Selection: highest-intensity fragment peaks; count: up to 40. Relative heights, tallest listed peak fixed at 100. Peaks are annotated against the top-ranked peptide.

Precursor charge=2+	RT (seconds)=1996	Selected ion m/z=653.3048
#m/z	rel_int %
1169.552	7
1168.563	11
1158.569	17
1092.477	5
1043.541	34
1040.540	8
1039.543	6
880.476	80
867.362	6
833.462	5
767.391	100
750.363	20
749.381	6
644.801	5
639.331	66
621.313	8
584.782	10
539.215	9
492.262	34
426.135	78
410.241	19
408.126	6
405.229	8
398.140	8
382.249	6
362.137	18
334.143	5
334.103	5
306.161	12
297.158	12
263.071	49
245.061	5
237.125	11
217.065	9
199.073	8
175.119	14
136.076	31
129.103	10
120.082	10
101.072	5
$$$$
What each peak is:
y_1 175.119
y_2 306.161
y_3 405.229
y_4 492.262
y_5 639.331
y_6 767.391
y_7 880.476
y_8 1043.541
y_9 1158.569
b_2 263.071
b_3 426.135
b_4 539.215
y_6-H2O 749.381
y_6-NH3 750.363
b_2-CH4SO 199.073
b_2-H2O 245.061
b_3-CH4SO 362.137
b_3-H2O 408.126
a_3 398.140
imm. Q 101.072
imm. F 120.082
imm. Y 136.076
Rank 1: M[+15.9949]DYLQFSVMR (high)
Mods: oxidation on M1
Elemental formula: C57H88N14O17S2
Calculated mass: 1304.5893 Da
Precursor mass error: +4.4 ppm
Explained intensity: 81%
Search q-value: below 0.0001
Observed mass: 1304.595 Da

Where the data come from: Enzyme used for proteolysis: trypsin. The mass spectrometer used was Orbitrap Exploris 480, with HCD as the fragmentation method.